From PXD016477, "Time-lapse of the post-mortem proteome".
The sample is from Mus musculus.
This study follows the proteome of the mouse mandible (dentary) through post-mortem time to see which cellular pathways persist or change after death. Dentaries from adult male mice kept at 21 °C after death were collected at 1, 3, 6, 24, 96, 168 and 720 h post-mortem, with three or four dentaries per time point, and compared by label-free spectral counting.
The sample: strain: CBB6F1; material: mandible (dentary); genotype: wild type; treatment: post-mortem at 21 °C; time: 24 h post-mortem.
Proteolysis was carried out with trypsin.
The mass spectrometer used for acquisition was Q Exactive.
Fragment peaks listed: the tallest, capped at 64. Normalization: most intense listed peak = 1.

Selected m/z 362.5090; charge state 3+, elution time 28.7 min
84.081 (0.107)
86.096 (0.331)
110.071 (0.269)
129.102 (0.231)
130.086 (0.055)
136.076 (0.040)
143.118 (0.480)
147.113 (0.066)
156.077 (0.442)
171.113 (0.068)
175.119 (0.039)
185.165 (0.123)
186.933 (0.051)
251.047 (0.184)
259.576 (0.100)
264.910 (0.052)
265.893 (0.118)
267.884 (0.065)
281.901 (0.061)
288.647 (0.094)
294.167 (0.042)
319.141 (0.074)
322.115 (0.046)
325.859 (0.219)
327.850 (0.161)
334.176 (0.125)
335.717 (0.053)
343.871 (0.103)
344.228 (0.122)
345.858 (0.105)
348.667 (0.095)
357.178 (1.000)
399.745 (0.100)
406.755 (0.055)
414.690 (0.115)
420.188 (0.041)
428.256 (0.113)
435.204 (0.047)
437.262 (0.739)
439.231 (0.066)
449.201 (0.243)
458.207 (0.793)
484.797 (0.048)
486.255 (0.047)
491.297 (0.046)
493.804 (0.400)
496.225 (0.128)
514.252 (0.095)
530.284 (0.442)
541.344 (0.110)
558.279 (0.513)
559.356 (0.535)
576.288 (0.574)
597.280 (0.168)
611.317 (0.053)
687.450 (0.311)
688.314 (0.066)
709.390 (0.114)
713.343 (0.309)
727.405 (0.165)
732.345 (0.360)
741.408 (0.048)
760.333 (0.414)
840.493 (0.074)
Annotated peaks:
y_5^2: 357.18
y_7^2: 458.21
y_4: 576.29
y_4-18: 558.28
a_2: 143.12
y_1: 156.08
imm(L/I): 86.10
y_5: 713.34
imm(H): 110.07
y_7-18^2: 449.20
int. SDHR: 496.23
y_6^2: 414.69
y_5-17^2: 348.67
y_4^2: 288.65
y_2: 319.14
b_2: 171.11
int. HR: 294.17
y_3: 420.19
imm(Y): 136.08
Best match: GLSDHRTYH
Confidence: 99%
Mods: none
Calculated monoisotopic mass: 1084.5050 Da
Protein: Alpha-2-HS-glycoprotein (Ahsg, P29699)
Protein positions: 290-298
Precursor neutral mass: 1084.505 Da
Specificity: one end was not made by the enzyme
Residues the ladder does not order: G1-L2